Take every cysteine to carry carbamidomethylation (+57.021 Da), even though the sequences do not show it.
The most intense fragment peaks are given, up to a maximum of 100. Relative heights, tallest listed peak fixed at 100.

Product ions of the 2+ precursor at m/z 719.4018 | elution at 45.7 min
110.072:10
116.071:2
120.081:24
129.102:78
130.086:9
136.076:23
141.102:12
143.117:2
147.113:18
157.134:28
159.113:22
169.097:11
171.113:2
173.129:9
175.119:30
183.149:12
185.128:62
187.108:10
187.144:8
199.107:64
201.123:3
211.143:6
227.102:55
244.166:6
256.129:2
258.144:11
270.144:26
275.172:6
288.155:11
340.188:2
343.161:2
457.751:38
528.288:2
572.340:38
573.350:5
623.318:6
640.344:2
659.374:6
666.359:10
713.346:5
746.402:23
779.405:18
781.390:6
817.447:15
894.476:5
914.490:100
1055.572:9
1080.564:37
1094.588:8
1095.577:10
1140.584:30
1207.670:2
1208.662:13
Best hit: LALPEPASSPTVQK
Estimated probability: 99%
Competing matches: none
Mass error: +1.1 ppm
Matched intensity: 67%
Bonds covered: 9 of 13
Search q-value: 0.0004
Protein: At3g57220 (F28O9.70, Q9M2M5)
Residues: 16-29
Taxon: Arabidopsis thaliana
Observed mass: 1436.789 Da
Stretches of unproven order: L1-A2, P4-E5, P10-V12
Marked peaks: {"129.102": "y1-H2O", "130.086": "y1-NH3", "141.102": "int PA-CO", "147.113": "y1", "157.134": "a2", "169.097": "int PA", "171.113": "int PT-CO", "173.129": "int TV-CO", "183.149": "int LP-CO", "185.128": "b2", "199.107": "int PT", "201.123": "int TV", "211.143": "int LP", "227.102": "int PE", "256.129": "int PAS", "258.144": "y2-NH3", "275.172": "y2", "340.188": "int LPE", "343.161": "int PASS", "457.751": "y9++", "572.340": "y5", "659.374": "y6", "746.402": "y7", "817.447": "y8", "914.490": "y9", "1140.584": "y11"}

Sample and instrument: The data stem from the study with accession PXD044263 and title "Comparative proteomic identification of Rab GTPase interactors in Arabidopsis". Sample origin: Arabidopsis thaliana. Sample conditions: strain: Col-0; material: roots; treatment: naphthyl acetic acid; dose: 5 µM; time: 3 days after treatment (17 days growth); medium: 0.3x Murashige and Skoog, 1% sucrose, liquid; extract: anti-GFP co-immunoprecipitation of crosslinked microsomes. enzyme=trypsin. Data acquired on Q Exactive.